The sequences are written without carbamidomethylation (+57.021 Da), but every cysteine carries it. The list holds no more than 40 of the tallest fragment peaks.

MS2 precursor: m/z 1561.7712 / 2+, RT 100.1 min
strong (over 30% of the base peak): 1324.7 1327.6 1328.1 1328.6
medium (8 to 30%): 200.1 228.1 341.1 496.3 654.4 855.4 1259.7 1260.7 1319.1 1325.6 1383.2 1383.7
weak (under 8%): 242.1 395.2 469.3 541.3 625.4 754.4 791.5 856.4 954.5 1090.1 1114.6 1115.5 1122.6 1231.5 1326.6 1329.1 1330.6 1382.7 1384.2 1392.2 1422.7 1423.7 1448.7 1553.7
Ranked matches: {"NIIQPPSCVLHYYNVPLCVTEETFTK": "99%"}
PTMs: only the fixed ones
Molecular formula: C141H216N34O42S2
Error: +0.8 ppm
Explained intensity: 64%
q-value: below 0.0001
From protein: Heterogeneous nuclear ribonucleoprotein L-like (HNRNPLL, Q8WVV9)
Peak labels:
200.1 a2
228.1 b2
341.1 b3
395.2 y3
469.3 b4
496.3 y4
625.4 y5
754.4 y6
855.4 y7
856.4 y7 M+1
954.5 y8
1114.6 y9
1115.5 y9 M+1
1122.6 b10
1259.7 b11
1260.7 b11 M+1
1324.7 y11
1325.6 y11 M+1
1328.1 y22 2+
1382.7 y23-H2O 2+
1422.7 b12
1423.7 y12

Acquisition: Source species: Homo sapiens. The proteins had been digested by trypsin. Which instrument and fragmentation? Orbitrap Fusion Lumos and HCD. Low-resolution MS/MS; allow 0.5 m/z on fragment masses.